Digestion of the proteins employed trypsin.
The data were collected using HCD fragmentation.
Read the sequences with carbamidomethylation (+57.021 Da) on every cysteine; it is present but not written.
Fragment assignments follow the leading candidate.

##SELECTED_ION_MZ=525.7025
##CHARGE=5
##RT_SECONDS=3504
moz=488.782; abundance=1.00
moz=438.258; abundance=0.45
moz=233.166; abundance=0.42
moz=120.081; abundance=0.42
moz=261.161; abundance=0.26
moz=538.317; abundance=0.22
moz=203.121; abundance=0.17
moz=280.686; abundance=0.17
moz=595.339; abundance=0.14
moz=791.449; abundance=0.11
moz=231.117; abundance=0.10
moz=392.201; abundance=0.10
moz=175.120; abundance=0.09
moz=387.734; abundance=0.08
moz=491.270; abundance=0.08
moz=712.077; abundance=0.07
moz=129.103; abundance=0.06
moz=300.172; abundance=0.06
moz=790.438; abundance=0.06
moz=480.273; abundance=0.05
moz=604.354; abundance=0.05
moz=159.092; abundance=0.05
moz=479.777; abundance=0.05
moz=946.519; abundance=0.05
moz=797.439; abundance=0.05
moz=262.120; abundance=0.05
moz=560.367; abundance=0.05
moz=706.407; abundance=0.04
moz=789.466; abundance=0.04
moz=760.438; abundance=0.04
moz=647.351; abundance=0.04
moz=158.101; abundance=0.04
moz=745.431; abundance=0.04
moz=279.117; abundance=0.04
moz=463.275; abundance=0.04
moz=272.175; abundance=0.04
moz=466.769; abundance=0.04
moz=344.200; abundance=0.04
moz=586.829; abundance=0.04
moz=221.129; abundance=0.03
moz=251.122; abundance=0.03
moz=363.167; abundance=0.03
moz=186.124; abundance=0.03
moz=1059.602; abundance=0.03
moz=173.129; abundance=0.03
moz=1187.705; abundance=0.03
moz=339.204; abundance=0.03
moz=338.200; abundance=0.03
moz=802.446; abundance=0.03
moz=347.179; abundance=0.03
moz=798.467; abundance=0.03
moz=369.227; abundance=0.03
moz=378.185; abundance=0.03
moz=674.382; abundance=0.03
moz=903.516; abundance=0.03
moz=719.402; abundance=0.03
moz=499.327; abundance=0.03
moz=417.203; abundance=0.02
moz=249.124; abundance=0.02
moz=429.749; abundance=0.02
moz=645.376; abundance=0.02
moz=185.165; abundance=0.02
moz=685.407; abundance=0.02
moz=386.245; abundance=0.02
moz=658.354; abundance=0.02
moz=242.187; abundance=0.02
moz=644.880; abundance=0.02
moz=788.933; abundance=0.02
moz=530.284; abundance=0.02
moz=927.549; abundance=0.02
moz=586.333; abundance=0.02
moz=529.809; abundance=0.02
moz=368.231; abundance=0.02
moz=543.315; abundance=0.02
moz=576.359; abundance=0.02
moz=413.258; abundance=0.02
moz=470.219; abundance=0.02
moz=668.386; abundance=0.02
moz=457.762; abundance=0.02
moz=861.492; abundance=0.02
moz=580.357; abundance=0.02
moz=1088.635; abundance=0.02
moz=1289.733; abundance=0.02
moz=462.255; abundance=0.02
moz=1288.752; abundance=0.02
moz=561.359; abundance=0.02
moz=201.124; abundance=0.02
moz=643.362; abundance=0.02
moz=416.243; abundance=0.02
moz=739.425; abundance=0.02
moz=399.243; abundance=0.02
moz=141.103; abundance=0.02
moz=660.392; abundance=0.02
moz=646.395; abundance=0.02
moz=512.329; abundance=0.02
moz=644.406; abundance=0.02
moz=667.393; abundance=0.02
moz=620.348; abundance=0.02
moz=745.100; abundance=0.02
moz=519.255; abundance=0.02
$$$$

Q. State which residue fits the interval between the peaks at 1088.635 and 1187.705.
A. The observed gap, 99.070, agrees with the residue mass of valine (V), 99.068.

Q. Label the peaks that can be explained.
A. 120.081 immonium F; 159.092 immonium W; 173.129 int. VT-CO; 175.120 y1; 186.124 int. KG; 201.124 int. VT; 203.121 int. MV-CO; 221.129 int. TF-CO; 231.117 int. MV; 233.166 a2; 242.187 int. LK; 249.124 int. TF; 251.122 int. FM-CO; 261.161 b2; 262.120 int. FN; 272.175 y4-NH3(2+); 279.117 int. FM; 280.686 y4(2+); 300.172 int. LW; 338.200 y5(2+); 344.200 int. MVL; 363.167 int. TFN; 378.185 int. FMV; 387.734 y6(2+); 392.201 b3; 399.243 int. VLW; 413.258 int. LWL; 429.749 y7-NH3(2+); 438.258 y7(2+); 463.275 a4; 479.777 y8-H2O(2+); 480.273 y8-NH3(2+); 488.782 y8(2+); 491.270 b4; 512.329 int. VLWL; 530.284 int. MVLW; 538.317 y9(2+); 560.367 y4; 576.359 a5; 586.829 y10-NH3(2+); 595.339 y10(2+); 604.354 b5; 644.880 b11(2+); 645.376 b11(2+) isotope; 674.382 y17(3+); 712.077 y18(3+); 719.402 y12(2+); 745.100 y19(3+); 745.431 y19(3+) isotope; 788.933 y14-NH3(2+); 790.438 b6; 797.439 y14(2+); 861.492 y15(2+); 903.516 b7; 1088.635 b9; 1187.705 b10; 1288.752 b11

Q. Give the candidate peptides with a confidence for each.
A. LFMVLWLKGVTFNVTTVDTKRR - 99%

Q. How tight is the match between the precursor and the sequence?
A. The computed m/z is 525.7007; the error is therefore +3.4 ppm.

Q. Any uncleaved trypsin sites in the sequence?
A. 3 found, after K8, K20 and R21.